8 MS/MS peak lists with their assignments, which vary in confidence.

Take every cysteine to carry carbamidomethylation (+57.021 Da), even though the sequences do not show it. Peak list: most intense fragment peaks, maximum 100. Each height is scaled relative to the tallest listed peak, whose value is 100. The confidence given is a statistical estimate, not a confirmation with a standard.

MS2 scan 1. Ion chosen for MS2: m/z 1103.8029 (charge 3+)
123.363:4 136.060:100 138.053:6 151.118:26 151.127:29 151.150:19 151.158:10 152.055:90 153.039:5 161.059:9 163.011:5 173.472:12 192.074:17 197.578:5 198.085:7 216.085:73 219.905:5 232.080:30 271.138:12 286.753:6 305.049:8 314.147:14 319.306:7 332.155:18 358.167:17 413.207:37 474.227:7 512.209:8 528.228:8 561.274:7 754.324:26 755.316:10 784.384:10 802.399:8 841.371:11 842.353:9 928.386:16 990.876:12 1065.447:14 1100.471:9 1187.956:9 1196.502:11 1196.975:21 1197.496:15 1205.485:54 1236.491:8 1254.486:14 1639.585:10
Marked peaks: none made
Putative peptide: no reliable match

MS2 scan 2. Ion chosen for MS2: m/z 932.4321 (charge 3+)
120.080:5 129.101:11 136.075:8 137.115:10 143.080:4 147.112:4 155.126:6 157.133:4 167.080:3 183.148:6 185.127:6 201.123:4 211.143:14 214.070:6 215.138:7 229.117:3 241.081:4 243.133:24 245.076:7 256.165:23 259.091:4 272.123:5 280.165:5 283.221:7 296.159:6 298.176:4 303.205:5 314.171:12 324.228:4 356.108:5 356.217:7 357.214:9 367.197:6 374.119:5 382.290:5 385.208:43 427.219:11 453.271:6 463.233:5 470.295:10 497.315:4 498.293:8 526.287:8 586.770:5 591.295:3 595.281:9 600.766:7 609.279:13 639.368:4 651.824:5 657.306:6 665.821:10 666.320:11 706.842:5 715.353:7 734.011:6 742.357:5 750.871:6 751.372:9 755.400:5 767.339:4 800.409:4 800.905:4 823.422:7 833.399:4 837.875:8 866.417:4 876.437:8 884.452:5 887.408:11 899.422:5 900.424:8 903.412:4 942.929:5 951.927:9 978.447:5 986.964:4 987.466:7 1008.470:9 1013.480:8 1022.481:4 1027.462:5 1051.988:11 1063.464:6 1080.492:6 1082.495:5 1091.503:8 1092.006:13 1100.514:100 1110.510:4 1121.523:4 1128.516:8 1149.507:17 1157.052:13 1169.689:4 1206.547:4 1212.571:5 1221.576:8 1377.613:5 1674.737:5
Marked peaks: 147.112 y1+ | 303.205 y3+ | 463.233 y4+ | 591.295 y5+ | 876.437 y7+ | 1377.613 y11+ | 1149.507 y19++ | 143.080 b2+ | 256.165 b3+ | 385.208 b4+ | 498.293 b5+ | 129.101 y1-H2O+ | 1674.737 y14-H3PO4+ | 837.875 y14-H3PO4++ | 887.408 y15-H3PO4++ | 951.927 y16-H3PO4++ | 1008.470 y17-H3PO4++ | 1051.988 y18-H3PO4++ | 1100.514 y19-H3PO4++ | 1157.052 y20-H3PO4++ | 1221.576 y21-H3PO4++ | 367.197 b4-H2O+ | 357.214 a4+ | 470.295 a5+ | 280.165 int(LPS-H2O) | 296.159 int(AIE-H2O) | 298.176 int(LPS) | 314.171 int(AIE) | 356.108 int(EED-H2O) | 356.217 int(IEL) | 374.119 int(EED) | 427.219 int(ELPS) | 453.271 int(IELP) | 526.287 int(PSLEV) | 639.368 int(PSLEVL)
Putative peptide: AAIELPSLEVLS(ph)DQEEDREQCGVK [very high]
Modifications: phosphorylation on S12 | Calculated mass: 2794.2732 Da

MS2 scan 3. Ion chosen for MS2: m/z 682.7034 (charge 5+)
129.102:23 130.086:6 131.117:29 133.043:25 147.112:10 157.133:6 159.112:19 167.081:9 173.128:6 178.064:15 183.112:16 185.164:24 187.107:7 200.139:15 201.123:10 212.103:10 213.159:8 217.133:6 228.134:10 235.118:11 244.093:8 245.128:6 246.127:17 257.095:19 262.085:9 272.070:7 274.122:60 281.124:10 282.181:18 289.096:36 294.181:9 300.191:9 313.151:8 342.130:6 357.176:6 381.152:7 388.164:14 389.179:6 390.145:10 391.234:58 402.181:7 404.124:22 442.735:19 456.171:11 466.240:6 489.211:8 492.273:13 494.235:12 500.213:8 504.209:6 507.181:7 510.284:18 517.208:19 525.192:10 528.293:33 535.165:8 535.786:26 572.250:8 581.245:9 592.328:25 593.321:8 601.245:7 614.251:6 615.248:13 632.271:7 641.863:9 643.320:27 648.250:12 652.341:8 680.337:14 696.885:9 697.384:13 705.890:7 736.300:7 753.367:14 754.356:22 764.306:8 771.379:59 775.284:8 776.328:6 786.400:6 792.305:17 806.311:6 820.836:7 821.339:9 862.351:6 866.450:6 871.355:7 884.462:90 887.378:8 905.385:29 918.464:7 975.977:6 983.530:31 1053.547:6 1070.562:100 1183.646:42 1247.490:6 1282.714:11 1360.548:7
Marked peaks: 147.112 y1+ | 294.181 y2+ | 391.234 y3+ | 528.293 y4+ | 643.320 y5+ | 771.379 y6+ | 884.462 y7+ | 442.735 y7++ | 983.530 y8+ | 492.273 y8++ | 1070.562 y9+ | 535.786 y9++ | 1183.646 y10+ | 592.328 y10++ | 1282.714 y11+ | 641.863 y11++ | 705.890 y12++ | 274.122 b2+ | 402.181 b3+ | 517.208 b4+ | 648.250 b5+ | 905.385 b7+ | 1360.548 b11+ | 129.102 y1-H2O+ | 130.086 y1-NH3+ | 510.284 y4-H2O+ | 753.367 y6-H2O+ | 754.356 y6-NH3+ | 866.450 y7-H2O+ | 696.885 y12-H2O++ | 697.384 y12-NH3++ | 887.378 b7-H2O+ | 615.248 b10-NH3++ | 820.836 b14-H3PO4++ | 871.355 b15-H3PO4++ | 246.127 a2+ | 489.211 a4+ | 159.112 int(SV-CO) | 173.128 int(IS-CO) | 183.112 int(IS-H2O) | 185.164 int(VI-CO) | 187.107 int(SV) | 200.139 int(QV-CO) | 201.123 int(IS) | 212.103 int(PN) | 213.159 int(VI) | 217.133 int(PF-CO) | 228.134 int(QV) | 235.118 int(HP) | 244.093 int(QD) | 245.128 int(PF) | 262.085 int(TC) | 282.181 int(VIS-H2O) | 289.096 int(CQ) | 300.191 int(VIS) | 313.151 int(PNT) | 342.130 int(PED) | 357.176 int(IQD) | 381.152 int(QDH) | 388.164 int(CQV) | 389.179 int(MKE) | 390.145 int(TCQ) | 404.124 int(CQD) | 456.171 int(PEDN) | 494.235 int(IQDH) | 504.209 int(DMKE) | 535.165 int(CQDM) | 601.245 int(PNTCQ) | 133.043 imm C(cam) | 821.339 b14-H3PO4++ iso1
Putative peptide: ICQDMKEPEDNS(ph)PNTCQVISVIQDHPFK [high]
Modifications: phosphorylation on S12 | Calculated mass: 3408.4826 Da

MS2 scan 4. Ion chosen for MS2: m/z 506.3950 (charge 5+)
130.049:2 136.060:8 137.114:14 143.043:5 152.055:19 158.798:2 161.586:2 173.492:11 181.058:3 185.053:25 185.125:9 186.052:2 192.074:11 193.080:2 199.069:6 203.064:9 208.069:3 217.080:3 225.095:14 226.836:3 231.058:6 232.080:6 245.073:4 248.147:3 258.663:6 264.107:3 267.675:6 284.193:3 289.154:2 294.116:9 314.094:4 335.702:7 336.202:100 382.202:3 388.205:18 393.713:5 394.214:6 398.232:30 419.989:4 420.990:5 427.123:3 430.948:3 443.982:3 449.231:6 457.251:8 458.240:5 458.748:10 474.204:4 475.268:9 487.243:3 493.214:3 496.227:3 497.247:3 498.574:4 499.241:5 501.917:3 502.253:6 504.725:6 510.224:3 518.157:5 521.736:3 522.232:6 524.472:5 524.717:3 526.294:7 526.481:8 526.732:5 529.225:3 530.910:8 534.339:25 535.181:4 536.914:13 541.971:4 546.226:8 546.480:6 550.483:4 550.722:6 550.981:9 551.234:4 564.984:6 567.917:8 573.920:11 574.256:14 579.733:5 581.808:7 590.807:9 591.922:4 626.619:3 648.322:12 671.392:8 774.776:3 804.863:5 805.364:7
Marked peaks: 185.125 y1+ | 284.193 y2+ | 398.232 y3+ | 534.339 y4+ | 267.675 y4++ | 671.392 y5+ | 336.202 y5++ | 393.713 y6++ | 458.240 y7++ | 526.294 y8++ | 590.807 y9++ | 394.214 y9+++ | 648.322 y10++ | 231.058 b2+ | 449.231 y7-H2O++ | 581.808 y9-H2O++ | 804.863 y13-H3PO4++ | 203.064 a2+ | 510.224 int(EDEK(+8)) | 805.364 y13-H3PO4++ iso1
Putative peptide: DDSHS(ph)AEDS(ph)EDEK(+8)EDHK(+8)NVR(+10) [low]; else DDS(ph)HSAEDS(ph)EDEK(+8)EDHK(+8)NVR(+10) [low]; else DDS(ph)HS(ph)AEDSEDEK(+8)EDHK(+8)NVR(+10) [very low]
The doubt is over which residue is modified.

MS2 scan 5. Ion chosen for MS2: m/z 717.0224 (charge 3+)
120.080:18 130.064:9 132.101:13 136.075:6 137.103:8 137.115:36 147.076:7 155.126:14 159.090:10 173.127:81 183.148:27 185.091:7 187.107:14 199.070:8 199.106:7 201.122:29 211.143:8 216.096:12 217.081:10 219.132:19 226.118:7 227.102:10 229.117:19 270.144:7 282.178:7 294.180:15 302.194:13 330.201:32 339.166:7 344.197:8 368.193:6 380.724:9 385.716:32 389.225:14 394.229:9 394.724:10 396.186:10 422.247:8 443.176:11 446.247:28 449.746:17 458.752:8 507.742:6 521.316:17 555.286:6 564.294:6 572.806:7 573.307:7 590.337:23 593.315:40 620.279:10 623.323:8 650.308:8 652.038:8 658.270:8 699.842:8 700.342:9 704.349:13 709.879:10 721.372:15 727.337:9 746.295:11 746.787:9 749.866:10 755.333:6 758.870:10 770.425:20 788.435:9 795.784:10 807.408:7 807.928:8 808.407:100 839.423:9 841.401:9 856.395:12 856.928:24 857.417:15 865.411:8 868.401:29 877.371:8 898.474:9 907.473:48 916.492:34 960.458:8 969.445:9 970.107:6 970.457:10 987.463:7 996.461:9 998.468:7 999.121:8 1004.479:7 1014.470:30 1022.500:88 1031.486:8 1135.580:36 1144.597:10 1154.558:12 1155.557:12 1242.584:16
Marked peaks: 155.126 y1+ | 302.194 y2+ | 389.225 y3+ | 446.247 y4+ | 593.315 y5+ | 721.372 y6+ | 808.407 y7+ | 907.473 y8+ | 1022.500 y9+ | 1135.580 y10+ | 422.247 b4+ | 521.316 b5+ | 1014.470 b9+ | 507.742 b9++ | 1242.584 b11+ | 137.115 y1-H2O+ | 704.349 y6-NH3+ | 1004.479 y9-H2O+ | 623.323 y11-H2O++ | 998.468 y18-NH3++ | 590.337 b6-H3PO4+ | 344.197 b7-H3PO4++ | 788.435 b8-H3PO4+ | 868.401 b8-H2O+ | 394.724 b8-H3PO4++ | 916.492 b9-H3PO4+ | 996.461 b9-H2O+ | 458.752 b9-H3PO4++ | 1144.597 b11-H3PO4+ | 572.806 b11-H3PO4++ | 187.107 int(VS) | 199.106 int(PT) | 201.122 int(ID-CO) | 216.096 int(SQ) | 229.117 int(ID) | 120.080 imm F | 573.307 b11-H3PO4++ iso1
Putative peptide: K(+8)LGDVS(ph)PTQIDVSQFGSFK(+8) [very high]
Modifications: a heavy SILAC label on K1, phosphorylation on S6 and a heavy SILAC label on K19 | Calculated mass: 2148.0475 Da

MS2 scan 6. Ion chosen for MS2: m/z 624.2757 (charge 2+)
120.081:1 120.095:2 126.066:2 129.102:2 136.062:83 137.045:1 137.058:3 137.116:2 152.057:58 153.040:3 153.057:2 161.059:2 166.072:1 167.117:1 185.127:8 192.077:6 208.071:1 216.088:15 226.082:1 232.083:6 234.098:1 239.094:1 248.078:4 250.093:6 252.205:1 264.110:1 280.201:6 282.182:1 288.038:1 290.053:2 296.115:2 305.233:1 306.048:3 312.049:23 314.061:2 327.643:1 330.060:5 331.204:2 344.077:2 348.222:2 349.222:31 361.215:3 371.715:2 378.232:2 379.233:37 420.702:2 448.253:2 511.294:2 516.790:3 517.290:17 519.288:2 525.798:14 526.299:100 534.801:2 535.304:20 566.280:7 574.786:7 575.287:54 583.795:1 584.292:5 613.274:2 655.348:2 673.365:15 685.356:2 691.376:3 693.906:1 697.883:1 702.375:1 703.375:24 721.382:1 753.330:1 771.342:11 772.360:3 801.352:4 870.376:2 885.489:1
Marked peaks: 185.127 y1+ | 282.182 y2+ | 379.233 y3+ | 801.352 y7+ | 280.201 b2+ | 167.117 y1-H2O+ | 448.253 y4-H3PO4+ | 519.288 y5-H3PO4+ | 703.375 y7-H3PO4+ | 870.376 y8-H3PO4+ | 349.222 b3-H3PO4+ | 613.274 b5-H2O+ | 771.342 b7-H3PO4+ | 252.205 a2+ | 575.287 precursor-H3PO4++
Putative peptide: R(+10)LS(ph)PSAS(ph)PPR(+10) [high]
Modifications: a heavy SILAC label on R1, phosphorylation on S3, phosphorylation on S7 and a heavy SILAC label on R10 | Calculated mass: 1246.5375 Da

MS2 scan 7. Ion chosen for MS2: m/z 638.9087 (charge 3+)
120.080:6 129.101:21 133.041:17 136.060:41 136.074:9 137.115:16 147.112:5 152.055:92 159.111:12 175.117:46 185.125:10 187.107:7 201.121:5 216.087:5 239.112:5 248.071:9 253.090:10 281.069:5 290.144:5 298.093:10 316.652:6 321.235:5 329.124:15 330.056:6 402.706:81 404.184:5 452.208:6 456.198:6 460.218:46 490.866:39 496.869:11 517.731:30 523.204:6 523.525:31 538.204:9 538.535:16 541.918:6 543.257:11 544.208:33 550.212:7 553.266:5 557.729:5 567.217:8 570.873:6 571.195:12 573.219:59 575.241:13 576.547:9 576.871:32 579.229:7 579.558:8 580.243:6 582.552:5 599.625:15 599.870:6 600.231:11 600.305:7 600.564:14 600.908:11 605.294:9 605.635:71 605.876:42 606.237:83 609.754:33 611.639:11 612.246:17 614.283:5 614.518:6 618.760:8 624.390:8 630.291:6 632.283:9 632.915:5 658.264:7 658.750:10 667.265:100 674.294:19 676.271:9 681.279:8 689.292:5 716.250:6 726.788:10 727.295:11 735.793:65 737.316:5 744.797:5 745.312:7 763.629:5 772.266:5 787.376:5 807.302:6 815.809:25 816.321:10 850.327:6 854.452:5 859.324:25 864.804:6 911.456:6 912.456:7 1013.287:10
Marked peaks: 175.117 y1+ | 290.144 y2+ | 404.184 y3+ | 402.706 y6++ | 460.218 y7++ | 517.731 y8++ | 575.241 y9++ | 658.750 y10++ | 716.250 y11++ | 523.525 y12+++ | 864.804 y13++ | 576.871 y13+++ | 605.876 y14+++ | 187.107 b2+ | 543.257 y4-NH3+ | 674.294 y5-NH3+ | 787.376 y6-NH3+ | 609.754 y10-H3PO4++ | 667.265 y11-H3PO4++ | 735.793 y12-H3PO4++ | 815.809 y13-H3PO4++ | 859.324 y14-H3PO4++ | 329.124 b3-H2O+ | 1013.287 b9-H3PO4+ | 159.111 a2+ | 606.237 precursor-H3PO4+++ | 632.915 precursor-H2O+++ | 248.071 int(SC) | 253.090 int(HD) | 298.093 int(CH) | 133.041 imm C(cam) | 816.321 y13-H3PO4++ iso1
Putative peptide: VSCHDS(ph)DDDIMRNDR [very high]
Modifications: phosphorylation on S6 | Calculated mass: 1913.7033 Da

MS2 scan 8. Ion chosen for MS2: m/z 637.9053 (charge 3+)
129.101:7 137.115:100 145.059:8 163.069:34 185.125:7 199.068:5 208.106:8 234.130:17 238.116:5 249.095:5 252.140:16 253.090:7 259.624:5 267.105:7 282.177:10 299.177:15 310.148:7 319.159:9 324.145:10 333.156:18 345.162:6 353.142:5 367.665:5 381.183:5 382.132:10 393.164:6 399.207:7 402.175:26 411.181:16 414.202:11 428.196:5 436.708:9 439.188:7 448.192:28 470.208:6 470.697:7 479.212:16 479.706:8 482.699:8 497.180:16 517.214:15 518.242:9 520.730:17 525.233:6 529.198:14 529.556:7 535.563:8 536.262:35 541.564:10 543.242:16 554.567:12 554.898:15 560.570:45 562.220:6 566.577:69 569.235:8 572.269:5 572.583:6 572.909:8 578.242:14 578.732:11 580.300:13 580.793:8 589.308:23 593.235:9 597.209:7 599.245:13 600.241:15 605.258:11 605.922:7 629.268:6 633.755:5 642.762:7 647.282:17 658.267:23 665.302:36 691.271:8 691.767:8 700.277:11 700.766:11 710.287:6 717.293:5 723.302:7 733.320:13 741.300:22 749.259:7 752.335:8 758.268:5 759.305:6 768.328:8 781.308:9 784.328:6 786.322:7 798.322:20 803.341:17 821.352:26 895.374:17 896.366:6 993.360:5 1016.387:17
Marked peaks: 163.069 y2+ | 299.177 y3+ | 414.202 y4+ | 543.242 y5+ | 658.267 y6+ | 993.360 y9+ | 497.180 y9++ | 399.207 b3+ | 536.262 b4+ | 665.302 b5+ | 333.156 b5++ | 752.335 b6+ | 1016.387 b8+ | 145.059 y2-H2O+ | 525.233 y5-H2O+ | 741.300 y7-H3PO4+ | 798.322 y8-H3PO4+ | 895.374 y9-H3PO4+ | 448.192 y9-H3PO4++ | 367.665 b6-H2O++ | 821.352 b7-H3PO4+ | 411.181 b7-H3PO4++ | 758.268 b13-H3PO4++ | 381.183 int(EDK(+8)) | 382.132 int(DHE) | 529.198 int(FDHE) | 896.366 y9-H3PO4+ iso1
Putative peptide: K(+8)FDHESS(ph)PGT(ph)DEDK(+8)SG [moderate]; else K(+8)FDHES(ph)SPGT(ph)DEDK(+8)SG [very low]
The doubt is over which residue is modified.

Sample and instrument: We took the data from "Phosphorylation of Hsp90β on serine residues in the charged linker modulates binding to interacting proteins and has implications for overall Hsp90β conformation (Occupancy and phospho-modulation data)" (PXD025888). Source species: Homo sapiens. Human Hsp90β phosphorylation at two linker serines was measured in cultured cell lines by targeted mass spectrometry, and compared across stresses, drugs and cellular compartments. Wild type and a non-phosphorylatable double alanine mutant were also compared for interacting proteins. Instrument used: Orbitrap Fusion.